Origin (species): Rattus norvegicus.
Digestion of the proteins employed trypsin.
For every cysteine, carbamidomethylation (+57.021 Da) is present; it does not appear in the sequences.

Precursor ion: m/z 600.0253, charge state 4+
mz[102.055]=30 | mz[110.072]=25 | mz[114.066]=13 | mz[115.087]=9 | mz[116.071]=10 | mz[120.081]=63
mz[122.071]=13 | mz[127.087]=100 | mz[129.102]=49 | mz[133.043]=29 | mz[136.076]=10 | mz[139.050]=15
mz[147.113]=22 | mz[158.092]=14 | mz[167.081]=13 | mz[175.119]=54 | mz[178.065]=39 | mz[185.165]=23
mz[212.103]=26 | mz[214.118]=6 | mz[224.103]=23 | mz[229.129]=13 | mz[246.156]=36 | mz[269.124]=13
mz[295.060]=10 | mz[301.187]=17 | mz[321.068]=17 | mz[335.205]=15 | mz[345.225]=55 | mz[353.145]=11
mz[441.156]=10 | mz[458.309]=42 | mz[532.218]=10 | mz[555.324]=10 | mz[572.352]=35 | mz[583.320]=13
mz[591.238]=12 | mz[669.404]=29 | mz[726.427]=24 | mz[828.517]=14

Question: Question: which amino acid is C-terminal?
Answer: Arginine, symbol R.

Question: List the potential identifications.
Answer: CCKAADKDNCFATEGPNLVAR
Certainty: 99%

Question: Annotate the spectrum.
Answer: immonium E (102.055), immonium F (120.081), a1+ (133.043), y1-NH3+ (158.092), y1+ (175.119), internal-PN (212.103), y2-NH3+ (229.129), y2+ (246.156), internal-GPN (269.124), b2+ (321.068), y6++ (335.205), y3+ (345.225), y4+ (458.309), b9++ (532.218), y5-NH3+ (555.324), y5+ (572.352), b5+ (591.238), y6+ (669.404), y7+ (726.427)

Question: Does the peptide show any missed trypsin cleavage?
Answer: 2 (after K3 and K7).